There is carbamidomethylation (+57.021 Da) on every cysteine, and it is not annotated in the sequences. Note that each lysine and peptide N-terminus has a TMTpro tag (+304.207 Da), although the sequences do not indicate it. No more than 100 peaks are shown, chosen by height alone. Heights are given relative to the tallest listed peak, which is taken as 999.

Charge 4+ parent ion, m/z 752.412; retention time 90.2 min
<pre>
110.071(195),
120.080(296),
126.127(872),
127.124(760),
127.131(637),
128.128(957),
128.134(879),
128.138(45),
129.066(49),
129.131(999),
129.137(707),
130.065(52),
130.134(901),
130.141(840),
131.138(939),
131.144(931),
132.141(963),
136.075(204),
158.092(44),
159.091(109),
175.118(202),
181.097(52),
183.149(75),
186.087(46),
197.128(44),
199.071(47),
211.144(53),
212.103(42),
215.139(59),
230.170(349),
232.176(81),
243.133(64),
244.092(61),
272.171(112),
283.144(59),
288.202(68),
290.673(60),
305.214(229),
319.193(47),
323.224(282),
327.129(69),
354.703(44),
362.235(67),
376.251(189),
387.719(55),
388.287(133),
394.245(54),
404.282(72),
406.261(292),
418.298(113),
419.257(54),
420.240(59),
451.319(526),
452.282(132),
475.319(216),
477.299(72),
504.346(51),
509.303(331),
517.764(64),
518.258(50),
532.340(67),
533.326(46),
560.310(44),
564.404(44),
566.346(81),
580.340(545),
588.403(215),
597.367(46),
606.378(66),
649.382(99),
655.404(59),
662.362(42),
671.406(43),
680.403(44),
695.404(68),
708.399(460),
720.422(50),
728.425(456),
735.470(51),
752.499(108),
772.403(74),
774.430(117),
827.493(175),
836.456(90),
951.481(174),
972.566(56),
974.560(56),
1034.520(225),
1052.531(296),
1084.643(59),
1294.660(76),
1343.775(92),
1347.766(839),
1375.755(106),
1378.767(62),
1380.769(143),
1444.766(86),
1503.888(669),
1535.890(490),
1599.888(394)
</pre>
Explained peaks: 451.319 y1 +K, 566.346 y2 +D, 1599.888 y8, 452.282 b1 +F, 509.303 b2 +G, 580.340 b3 +A, 708.399 b4 +Q, 836.456 b5 +Q, 951.481 b6 +D, 1052.531 b7 +T, 1294.660 b9 +IE, 649.382 y3-CH4SO, 1535.890 y8-CH4SO, 1034.520 b7-H2O, 680.403 a4, 774.430 int PEKD, 120.080 imm(F), 305.214 tag ion, 126.127 reporter ion, 127.124 reporter ion, 127.131 reporter ion, 128.128 reporter ion, 128.134 reporter ion, 128.138 reporter ion, 129.131 reporter ion, 129.137 reporter ion, 130.134 reporter ion, 130.141 reporter ion, 131.138 reporter ion, 131.144 reporter ion, 132.141 reporter ion
Likeliest peptide: FGAQQDTIEIPEKDLM[+15.9949]DK [0.99]
PTMs: oxidation on M16
Formula: C114[13C]21H219N25[15N]6O42S
Theoretical neutral mass: 3005.6201 Da
Share of listed intensity explained: 65%
Backbone bonds with an ion: 11 of 17
Measured neutral mass: 3005.619 Da
Order not fixed by the main ion series: I8-E9, P11-M16

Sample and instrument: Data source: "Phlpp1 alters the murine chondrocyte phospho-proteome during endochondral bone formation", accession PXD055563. The specimen is from Mus musculus. Recorded for this sample: material: chondrocytes; extract: total protein (unenriched); fraction: 02. Protease for the digest: trypsin. Data were collected on Orbitrap Fusion Lumos.